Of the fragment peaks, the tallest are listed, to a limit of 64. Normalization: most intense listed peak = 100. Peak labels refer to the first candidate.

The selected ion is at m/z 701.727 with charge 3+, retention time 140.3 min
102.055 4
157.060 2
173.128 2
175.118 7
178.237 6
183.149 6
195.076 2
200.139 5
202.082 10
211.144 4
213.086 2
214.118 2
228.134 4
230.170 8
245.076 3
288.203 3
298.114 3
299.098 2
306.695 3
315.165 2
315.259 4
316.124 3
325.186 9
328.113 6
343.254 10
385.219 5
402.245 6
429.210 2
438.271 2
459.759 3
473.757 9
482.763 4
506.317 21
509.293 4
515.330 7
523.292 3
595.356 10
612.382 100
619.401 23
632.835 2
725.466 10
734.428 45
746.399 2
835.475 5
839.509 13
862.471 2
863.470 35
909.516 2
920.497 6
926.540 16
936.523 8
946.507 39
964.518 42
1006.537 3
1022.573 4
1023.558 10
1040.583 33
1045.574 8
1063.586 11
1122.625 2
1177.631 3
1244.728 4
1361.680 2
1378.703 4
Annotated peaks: 175.118 y1 | 288.203 y2 | 402.245 y3 | 515.330 y4 | 612.382 y5 | 306.695 y5++ | 725.466 y6 | 839.509 y7 | 926.540 y8 | 1040.583 y9 | 343.254 b1 | 506.317 b2 | 619.401 b3 | 734.428 b4 | 863.470 b5 | 964.518 b6 | 1063.586 b7 | 1177.631 b8 | 1378.703 b10 | 385.219 y3-NH3 | 595.356 y5-NH3 | 909.516 y8-NH3 | 1022.573 y9-H2O | 1023.558 y9-NH3 | 1122.625 y10-NH3 | 946.507 b6-H2O | 1045.574 b7-H2O | 1361.680 b10-NH3 | 315.259 a1 | 835.475 a5 | 936.523 a6 | 183.149 internal-IP-CO | 200.139 internal-NI-CO | 202.082 internal-NS | 211.144 internal-IP | 214.118 internal-VN | 228.134 internal-NI | 245.076 internal-DE | 298.114 internal-NSN-H2O | 315.165 internal-TVN | 316.124 internal-NSN | 325.186 internal-NIP | 429.210 internal-NSNI | 438.271 internal-NIPI | 102.055 imm E | 230.170 whole tag
Peptide: (tmt)-LYIDETVNSNIPINLR
Estimated probability: 0.99
Competing matches: -
Calculated monoisotopic mass: 2102.1575 Da; Intensity explained: 90%; Backbone bonds with an ion: 15 of 15; Species: Felis catus; Observed mass: 2102.159 Da; Residues the ladder does not order: none

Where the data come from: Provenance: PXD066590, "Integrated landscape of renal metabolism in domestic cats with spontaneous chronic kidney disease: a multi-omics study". The sample is from Felis catus. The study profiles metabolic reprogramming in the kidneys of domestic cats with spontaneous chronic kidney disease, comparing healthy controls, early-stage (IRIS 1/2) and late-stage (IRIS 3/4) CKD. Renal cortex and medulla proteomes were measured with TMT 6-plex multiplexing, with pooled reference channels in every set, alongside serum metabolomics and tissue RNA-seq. Cleavage enzyme: trypsin. The data come from Orbitrap Fusion Lumos.